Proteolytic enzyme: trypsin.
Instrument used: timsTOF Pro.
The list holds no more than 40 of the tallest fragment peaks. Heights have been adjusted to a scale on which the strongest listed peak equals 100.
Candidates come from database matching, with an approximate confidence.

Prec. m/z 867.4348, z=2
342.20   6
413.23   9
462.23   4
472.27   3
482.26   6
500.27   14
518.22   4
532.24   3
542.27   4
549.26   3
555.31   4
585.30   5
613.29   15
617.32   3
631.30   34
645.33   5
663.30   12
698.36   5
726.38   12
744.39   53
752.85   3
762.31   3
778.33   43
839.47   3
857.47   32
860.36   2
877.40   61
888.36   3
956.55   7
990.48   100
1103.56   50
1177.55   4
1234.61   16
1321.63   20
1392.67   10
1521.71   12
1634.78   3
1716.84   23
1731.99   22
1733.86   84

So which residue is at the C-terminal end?
R, that is, arginine.

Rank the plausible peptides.
VLEASMIIVDNSEASR
Match confidence: high, 99%

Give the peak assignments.
m/z 342.20: b3
m/z 413.23: b4
m/z 462.23: y4
m/z 472.27: a5
m/z 482.26: b5-H2O
m/z 500.27: b5
m/z 532.24: y5-NH3
m/z 549.26: y5
m/z 613.29: b6-H2O
m/z 631.30: b6
m/z 663.30: y6
m/z 726.38: b7-H2O
m/z 744.39: b7
m/z 752.85: y14-NH3 2+
m/z 778.33: y7
m/z 839.47: b8-H2O
m/z 857.47: b8
m/z 860.36: y8-NH3
m/z 877.40: y8
m/z 956.55: b9
m/z 990.48: y9
m/z 1103.56: y10
m/z 1234.61: y11
m/z 1321.63: y12
m/z 1392.67: y13
m/z 1521.71: y14
m/z 1634.78: y15
m/z 1733.86: precursor

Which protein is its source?
VWFA domain-containing protein (PDIGIT_LOCUS4615, A0A9W4UAW7), residues 2 to 17.

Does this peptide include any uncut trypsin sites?
It has none.

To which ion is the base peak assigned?
What appears at m/z 990.48 is y9, namely the last 9 residues (IVDNSEASR), charge 1+.